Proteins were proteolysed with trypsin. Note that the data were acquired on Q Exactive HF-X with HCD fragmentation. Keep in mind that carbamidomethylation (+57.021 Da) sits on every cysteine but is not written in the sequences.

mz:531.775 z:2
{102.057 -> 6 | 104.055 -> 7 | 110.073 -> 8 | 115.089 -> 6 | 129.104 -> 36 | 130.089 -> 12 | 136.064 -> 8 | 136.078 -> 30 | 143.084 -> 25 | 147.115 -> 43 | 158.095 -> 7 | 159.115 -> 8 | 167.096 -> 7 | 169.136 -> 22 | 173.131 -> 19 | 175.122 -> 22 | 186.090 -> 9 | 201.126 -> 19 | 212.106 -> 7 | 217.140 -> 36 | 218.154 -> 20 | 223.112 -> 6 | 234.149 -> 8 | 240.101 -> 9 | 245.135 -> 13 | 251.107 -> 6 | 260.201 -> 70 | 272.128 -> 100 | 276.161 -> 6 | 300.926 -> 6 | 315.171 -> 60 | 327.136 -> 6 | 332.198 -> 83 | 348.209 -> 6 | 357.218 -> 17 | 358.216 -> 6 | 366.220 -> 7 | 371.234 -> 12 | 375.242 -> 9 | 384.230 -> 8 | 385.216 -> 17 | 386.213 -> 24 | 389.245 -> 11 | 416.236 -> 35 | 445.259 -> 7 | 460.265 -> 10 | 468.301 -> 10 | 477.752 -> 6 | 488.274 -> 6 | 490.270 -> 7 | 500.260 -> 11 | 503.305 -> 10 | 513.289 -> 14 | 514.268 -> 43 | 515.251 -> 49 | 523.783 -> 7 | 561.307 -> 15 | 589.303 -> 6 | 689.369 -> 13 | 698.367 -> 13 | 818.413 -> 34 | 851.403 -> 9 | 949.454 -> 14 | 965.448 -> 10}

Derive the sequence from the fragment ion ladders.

Precursor: m/z 531.775; charge: 2+; neutral mass: 1061.535 Da.

y series (read from the C-terminus; start 19.018, water plus a proton):
y1 175.122: +156.104 = R
y3 375.242: +200.120 = a gap that could be L/I + S, or T + V
y4 490.270: +115.028 = D
y5 561.307: +71.037 = A
y6 689.369: +128.062 = Q
y7 818.413: +129.044 = E
y8 949.454: +131.041 = M
MH+ minus the last y ion: 113.09 = L/I

Reading, N- to C-terminus: LMEQAD[200.120]R (unresolved stretches are given as masses). Read L as L or I.

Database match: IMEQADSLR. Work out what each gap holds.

200.120 Da is SL, whose residues add up to 200.116.
The peptide's calculated mass is 1061.518 Da.

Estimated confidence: 99%
Fragment assignments: imm E = 102.057, imm M = 104.055, y1-NH3 = 158.095, y1 = 175.122, a2 = 217.140, b2 = 245.135, y3-NH3 = 358.216, y3 = 375.242, y4 = 490.270, y5 = 561.307, y6 = 689.369, y7 = 818.413, y8 = 949.454